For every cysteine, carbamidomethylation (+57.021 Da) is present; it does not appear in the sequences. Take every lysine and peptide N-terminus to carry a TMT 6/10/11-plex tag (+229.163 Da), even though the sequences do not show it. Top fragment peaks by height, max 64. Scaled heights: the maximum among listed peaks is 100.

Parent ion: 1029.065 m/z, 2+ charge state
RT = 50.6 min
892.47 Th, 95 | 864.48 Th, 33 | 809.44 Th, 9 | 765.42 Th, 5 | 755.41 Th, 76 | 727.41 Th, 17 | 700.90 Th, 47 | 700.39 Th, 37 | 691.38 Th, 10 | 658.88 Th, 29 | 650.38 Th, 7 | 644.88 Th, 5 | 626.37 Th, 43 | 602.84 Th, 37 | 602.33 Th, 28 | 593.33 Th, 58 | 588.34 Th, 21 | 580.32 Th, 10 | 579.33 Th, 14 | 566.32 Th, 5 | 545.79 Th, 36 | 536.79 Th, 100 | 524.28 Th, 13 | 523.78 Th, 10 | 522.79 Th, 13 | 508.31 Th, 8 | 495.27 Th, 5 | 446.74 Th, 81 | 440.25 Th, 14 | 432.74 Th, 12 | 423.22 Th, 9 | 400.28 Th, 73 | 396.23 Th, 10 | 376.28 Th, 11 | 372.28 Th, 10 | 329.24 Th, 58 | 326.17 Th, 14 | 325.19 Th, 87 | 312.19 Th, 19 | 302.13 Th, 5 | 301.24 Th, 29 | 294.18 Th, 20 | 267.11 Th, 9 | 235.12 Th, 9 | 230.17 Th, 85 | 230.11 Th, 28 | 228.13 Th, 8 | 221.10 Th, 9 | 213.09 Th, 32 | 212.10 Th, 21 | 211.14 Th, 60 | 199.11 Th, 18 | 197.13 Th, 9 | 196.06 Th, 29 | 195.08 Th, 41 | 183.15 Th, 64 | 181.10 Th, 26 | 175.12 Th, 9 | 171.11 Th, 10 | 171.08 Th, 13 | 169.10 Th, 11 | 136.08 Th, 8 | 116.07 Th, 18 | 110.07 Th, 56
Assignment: VAPEEHPTLLTEAPLNP, confident, 99%
PTMs: only the fixed ones
Chemical formula: C90[13C]4H150N21[15N]O29
Calculated mass: 2056.1044 Da
Matched intensity: 80%
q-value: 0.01
Observed mass: 2056.115 Da
Order not shown by the fragments: P3-E4, P7-T8, T11-A13, P14-L15
Assignments:
ion	m/z
b8-H2O++	536.79
b6	892.47
y3-H2O	325.19
tag ion	230.17
b5	755.41
b2	400.28
int(PL-CO)	183.15
int(PL)	211.14
b9-H2O++	593.33
b1	329.24
imm H	110.07
b11-H2O++ M+1	700.90
b4	626.37
b11-H2O++	700.39
b9++ M+1	602.84
b8++	545.79
a6	864.48
y2-NH3	213.09
a1	301.24
b10++	658.88
b9++	602.33
y2	230.11
int(PT-H2O)	181.10
y2-H2O	212.10
int(PTL-H2O)	294.18
int(PTL)	312.19
y1	116.07
int(PT)	199.11
y3-NH3	326.17
y4	440.25
int(AP)	169.10
int(APLN)	396.23
a2	372.28
int(PT-CO)	171.11
b13++	809.44
int(EH)	267.11
int(HP)	235.12
y4-NH3	423.22
int(LN)	228.13
int(TEA)	302.13

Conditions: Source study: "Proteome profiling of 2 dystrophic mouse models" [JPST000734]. The sample was prepared from Mus musculus. Conditions of this sample: strain: C57BL/6 background; material: tibialis anterior muscle; health: mixed: healthy and Duchenne muscular dystrophy models; time: 80 weeks of age; multiplexed genotypes: wild type, mdx, mdx52 (3 mice each); fraction: IEF fraction 28. The proteins underwent trypsin digestion. These are HCD spectra acquired on Q Exactive.